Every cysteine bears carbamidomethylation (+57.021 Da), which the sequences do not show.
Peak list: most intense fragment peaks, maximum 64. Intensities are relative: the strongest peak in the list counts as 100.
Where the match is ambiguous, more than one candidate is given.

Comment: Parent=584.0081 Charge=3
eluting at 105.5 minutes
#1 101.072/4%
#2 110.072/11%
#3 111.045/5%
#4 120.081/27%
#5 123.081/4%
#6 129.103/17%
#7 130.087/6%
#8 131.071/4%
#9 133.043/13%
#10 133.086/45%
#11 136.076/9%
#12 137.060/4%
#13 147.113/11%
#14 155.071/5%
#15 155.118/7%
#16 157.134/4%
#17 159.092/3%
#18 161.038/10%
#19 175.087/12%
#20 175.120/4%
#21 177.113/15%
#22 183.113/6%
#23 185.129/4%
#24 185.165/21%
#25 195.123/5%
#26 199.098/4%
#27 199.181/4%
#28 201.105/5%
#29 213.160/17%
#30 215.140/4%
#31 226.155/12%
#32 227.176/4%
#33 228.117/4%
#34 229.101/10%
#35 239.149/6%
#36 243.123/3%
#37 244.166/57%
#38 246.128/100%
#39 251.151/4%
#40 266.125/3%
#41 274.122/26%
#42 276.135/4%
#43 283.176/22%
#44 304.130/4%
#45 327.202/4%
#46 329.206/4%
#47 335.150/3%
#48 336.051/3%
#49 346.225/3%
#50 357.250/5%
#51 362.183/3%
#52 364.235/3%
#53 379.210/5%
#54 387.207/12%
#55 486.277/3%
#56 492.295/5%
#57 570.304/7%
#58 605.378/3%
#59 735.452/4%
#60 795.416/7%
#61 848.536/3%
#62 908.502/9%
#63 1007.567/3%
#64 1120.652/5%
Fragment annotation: y1 +K (147.113), y2 +P (244.166), y3 +I (357.250), y6 +QHL (735.452), y7 +I (848.536), b2 +CI (274.122), b3 +L (387.207), b4 +V (486.277), y1-H2O (129.103), y1-NH3 (130.087), y2-H2O (226.155), a1 (133.043), a2 (246.128), HLI internal (364.235), IQH internal (379.210), IQHL internal (492.295), immonium Q (101.072), immonium H (110.072), immonium W (159.092)
Assignment: CILVITW[Oxidation]IQHLIPK
Match confidence: more likely than not

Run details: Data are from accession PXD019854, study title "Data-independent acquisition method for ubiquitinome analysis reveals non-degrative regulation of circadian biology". The sample comes from Homo sapiens. Recorded for this sample: strain: U2OS; material: cells; treatment: MG132 (proteasome inhibitor); dose: 10 µM; time: 4 h; medium: DMEM with 10% fetal bovine serum; extract: diGly (K-ε-GG) antibody enrichment; fraction: pool P1. Peptides were produced with trypsin as the protease. The instrument in this experiment was Q Exactive; ions were fragmented by HCD.